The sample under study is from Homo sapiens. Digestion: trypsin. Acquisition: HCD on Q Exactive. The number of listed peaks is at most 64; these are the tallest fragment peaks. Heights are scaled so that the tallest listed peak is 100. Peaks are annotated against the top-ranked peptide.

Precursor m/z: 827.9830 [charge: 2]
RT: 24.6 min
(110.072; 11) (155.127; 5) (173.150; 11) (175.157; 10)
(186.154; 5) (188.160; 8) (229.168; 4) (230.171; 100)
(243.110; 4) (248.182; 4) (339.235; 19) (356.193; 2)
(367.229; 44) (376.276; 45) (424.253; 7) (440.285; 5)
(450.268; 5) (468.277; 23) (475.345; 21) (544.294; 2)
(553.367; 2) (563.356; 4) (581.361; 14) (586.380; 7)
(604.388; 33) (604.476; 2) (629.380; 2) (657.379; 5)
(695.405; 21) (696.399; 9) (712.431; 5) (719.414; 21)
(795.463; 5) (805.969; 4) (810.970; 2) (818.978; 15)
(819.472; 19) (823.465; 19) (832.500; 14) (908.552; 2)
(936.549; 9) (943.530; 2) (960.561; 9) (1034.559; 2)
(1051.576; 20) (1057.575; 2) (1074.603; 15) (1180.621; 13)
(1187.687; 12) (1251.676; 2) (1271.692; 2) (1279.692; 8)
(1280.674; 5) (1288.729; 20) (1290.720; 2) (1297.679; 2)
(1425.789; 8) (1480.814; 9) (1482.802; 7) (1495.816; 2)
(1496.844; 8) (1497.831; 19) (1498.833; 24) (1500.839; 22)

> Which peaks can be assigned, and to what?
376.28	y1 +K(+229.16)
475.35	y2 +V
604.39	y3 +E
719.41	y4 +D
832.50	y5 +I
960.56	y6 +Q
1074.60	y7 +N
1187.69	y8 +L
1288.73	y9 +T
367.23	b1 +(+229.16)-H
468.28	b2 +T
581.36	b3 +L
695.41	b4 +N
823.47	b5 +Q
936.55	b6 +I
1051.58	b7 +D
1180.62	b8 +E
1279.69	b9 +V
586.38	y3-18
943.53	y6-17
1057.58	y7-17
450.27	b2-18
563.36	b3-18
339.24	a1
440.29	a2
553.37	a3
908.55	a6
818.98	p-18^2
819.47	p-17^2
243.11	int NQ
356.19	int LNQ
110.07	imm H
230.17	cleaved tag

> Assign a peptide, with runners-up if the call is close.
(+229.16)-HTLNQIDEVK(+229.16) [almost certain]

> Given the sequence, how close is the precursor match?
With a calculated m/z of 827.9801, the error comes to +3.6 ppm.

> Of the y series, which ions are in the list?
y1, y2, y3, y4, y5, y6, y7, y8 and y9.

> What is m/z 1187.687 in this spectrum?
What appears at m/z 1187.687 is y8, namely the last 8 residues (LNQIDEVK), charge 1+.

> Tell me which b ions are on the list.
b1, b2, b3, b4, b5, b6, b7, b8 and b9.